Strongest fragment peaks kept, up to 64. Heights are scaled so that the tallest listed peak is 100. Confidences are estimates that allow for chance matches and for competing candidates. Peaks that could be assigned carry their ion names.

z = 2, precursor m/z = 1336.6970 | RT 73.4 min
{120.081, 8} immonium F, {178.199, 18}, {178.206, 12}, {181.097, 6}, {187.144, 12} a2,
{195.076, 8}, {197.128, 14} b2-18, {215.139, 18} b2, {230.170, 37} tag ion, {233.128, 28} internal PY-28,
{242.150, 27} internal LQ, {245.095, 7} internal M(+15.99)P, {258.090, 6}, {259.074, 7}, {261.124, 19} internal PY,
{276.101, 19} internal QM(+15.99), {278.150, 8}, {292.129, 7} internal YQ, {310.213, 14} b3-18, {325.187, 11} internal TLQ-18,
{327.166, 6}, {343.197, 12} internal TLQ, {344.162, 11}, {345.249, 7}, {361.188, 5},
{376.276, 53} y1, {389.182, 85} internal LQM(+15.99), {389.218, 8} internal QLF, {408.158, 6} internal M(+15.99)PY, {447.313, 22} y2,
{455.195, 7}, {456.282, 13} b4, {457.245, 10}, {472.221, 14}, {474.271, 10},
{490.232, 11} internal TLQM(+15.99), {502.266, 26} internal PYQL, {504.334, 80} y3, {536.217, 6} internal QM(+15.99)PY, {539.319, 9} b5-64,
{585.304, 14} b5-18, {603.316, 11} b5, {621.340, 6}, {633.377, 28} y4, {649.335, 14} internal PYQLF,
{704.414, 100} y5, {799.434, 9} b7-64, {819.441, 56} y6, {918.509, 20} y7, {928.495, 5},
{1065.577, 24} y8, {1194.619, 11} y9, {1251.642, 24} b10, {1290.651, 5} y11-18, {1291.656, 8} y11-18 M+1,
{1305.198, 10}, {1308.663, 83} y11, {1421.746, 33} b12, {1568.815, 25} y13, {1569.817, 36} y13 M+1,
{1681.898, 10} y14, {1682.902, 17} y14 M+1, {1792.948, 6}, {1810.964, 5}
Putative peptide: LTLQM(+15.99)PYQLFIGGEFVDAEGAK(+229.16) (0.99)
Modifications: oxidation on M5 and a TMT 6/10/11-plex tag on K22 | Formula: C120[13C]4H191N26[15N]O36S | Bonds covered: 17 of 21 | Protein's organism: Mus musculus | Measured neutral mass: 2671.379 Da | Residues whose order the peaks leave open: L1-T2, L3-Q4, P6-Q8

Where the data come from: The material is from Mus musculus. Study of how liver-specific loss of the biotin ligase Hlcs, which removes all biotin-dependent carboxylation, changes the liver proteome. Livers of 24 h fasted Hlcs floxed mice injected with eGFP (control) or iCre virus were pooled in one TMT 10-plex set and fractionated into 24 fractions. Recorded for this sample: run type: fraction series; material: liver; genotype: Hlcs floxed; time: 24 h fasted; tmt mix: eGFP-injected control and iCre-injected Hlcs liver knockout; fraction: 3. Digestion enzyme: trypsin. Tandem mass spectra were obtained on Orbitrap Fusion Lumos by means of HCD fragmentation.